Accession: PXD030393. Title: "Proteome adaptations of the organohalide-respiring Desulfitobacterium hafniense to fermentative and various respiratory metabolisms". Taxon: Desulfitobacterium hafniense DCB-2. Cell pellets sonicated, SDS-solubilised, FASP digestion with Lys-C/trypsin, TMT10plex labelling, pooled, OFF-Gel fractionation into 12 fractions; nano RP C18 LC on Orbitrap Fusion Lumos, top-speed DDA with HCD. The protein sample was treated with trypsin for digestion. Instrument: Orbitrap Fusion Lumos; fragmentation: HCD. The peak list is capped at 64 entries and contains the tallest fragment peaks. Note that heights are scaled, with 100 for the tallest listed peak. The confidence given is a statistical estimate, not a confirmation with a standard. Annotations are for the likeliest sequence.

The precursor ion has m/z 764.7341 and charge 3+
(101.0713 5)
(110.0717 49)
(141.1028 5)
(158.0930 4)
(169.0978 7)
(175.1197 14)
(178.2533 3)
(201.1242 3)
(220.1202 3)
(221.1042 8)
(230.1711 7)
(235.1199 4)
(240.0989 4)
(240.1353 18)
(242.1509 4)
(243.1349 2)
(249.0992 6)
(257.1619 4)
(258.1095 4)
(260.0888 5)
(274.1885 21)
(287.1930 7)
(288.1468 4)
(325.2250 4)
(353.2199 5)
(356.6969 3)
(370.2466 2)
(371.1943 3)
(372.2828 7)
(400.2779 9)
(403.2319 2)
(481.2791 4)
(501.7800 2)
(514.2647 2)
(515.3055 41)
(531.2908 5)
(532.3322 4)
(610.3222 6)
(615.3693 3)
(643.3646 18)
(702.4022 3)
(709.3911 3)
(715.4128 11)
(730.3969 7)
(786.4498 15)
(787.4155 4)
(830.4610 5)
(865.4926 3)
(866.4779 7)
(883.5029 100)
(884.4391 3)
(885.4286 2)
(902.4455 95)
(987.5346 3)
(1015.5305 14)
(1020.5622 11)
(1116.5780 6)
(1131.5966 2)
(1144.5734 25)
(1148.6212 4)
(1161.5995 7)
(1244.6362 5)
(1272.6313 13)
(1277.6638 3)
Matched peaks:
101.0713 immonium Q
110.0717 immonium H
141.1028 PA-CO internal
158.0930 y1-NH3
169.0978 PA internal
175.1197 y1
230.1711 whole tag
235.1199 HP internal
240.0989 EQ-H2O internal
240.1353 PAA internal
242.1509 LQ internal
243.1349 IE internal
257.1619 y2-NH3
258.1095 EQ internal
260.0888 SGD internal
274.1885 y2
287.1930 b1
353.2199 PAAL internal
371.1943 IEQ internal
372.2828 a2
400.2779 b2
403.2319 y3
481.2791 PAALQ internal
501.7800 y9-H2O²⁺
514.2647 y4-NH3
515.3055 b3
531.2908 y4
610.3222 PAALQE internal
615.3693 a4
643.3646 b4
702.4022 a5
715.4128 y6
730.3969 b5
786.4498 y7
787.4155 b6
865.4926 y8-H2O
866.4779 y8-NH3
883.5029 y8
884.4391 b7-H2O
902.4455 b7
987.5346 a8
1015.5305 b8
1020.5622 y9
1116.5780 a9
1131.5966 y10-NH3
1144.5734 b9
1148.6212 y10
1244.6362 a10
1272.6313 b10
1277.6638 y11
Sequence: [+229.1629]-GIDQSGDIEQHPAALQEVR
Confidence in the match: 0.99
Alternatives: none
Modifications: a TMT 6/10/11-plex tag on the N-terminus; Precursor mass error: +4.2 ppm; Backbone bonds with an ion: 17 of 18; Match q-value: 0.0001; From protein: NADPH-dependent FMN reductase (Dhaf_2817, B8FXC2); Organism: Desulfitobacterium hafniense; Order not fixed by the main ion series: A14-L15